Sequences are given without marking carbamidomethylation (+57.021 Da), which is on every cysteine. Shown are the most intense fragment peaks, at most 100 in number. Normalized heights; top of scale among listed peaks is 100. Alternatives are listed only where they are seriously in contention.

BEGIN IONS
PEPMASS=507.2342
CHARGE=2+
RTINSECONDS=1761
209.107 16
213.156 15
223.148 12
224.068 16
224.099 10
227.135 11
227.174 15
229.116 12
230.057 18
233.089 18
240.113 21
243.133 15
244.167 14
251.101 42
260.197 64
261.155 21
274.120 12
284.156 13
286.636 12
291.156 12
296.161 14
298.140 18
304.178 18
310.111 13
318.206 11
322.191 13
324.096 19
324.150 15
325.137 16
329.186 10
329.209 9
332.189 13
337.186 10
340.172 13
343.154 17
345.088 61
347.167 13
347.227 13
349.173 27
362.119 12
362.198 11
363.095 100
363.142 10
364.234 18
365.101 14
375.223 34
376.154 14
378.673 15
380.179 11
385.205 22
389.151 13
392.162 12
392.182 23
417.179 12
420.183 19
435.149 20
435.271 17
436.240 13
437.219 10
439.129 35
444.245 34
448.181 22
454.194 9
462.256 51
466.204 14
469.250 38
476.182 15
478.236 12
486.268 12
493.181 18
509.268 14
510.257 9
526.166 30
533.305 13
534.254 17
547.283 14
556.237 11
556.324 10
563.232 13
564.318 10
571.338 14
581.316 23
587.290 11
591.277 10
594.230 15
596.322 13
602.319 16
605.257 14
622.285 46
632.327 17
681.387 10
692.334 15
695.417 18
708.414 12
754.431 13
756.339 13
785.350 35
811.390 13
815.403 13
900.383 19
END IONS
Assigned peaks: 260.197 y2 +LK; 375.223 y3 +D; 462.256 y4 +S; 622.285 y5 +C; 785.350 y6 +Y; 900.383 y7 +D; 229.116 b2 +LD; 392.182 b3 +Y; 444.245 y4-H2O; 605.257 y5-NH3
Top candidate: LDYCSDLK (prob. 0.99)
Mods: only the fixed ones; Formula: C43H68N10O16S; Monoisotopic mass: 1012.4535 Da; Share of listed intensity explained: 18%; Bonds covered: 6 of 7; Protein's organism: Arabidopsis thaliana; Precursor neutral mass: 1012.454 Da; Order taken from the database: L7-K8

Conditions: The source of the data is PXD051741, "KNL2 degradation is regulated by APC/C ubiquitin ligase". The sample was sourced from Arabidopsis thaliana. The sample: extract: IgG bead affinity purification, in-gel tryptic digest. The peptides result from digestion with trypsin. Measured on maXis.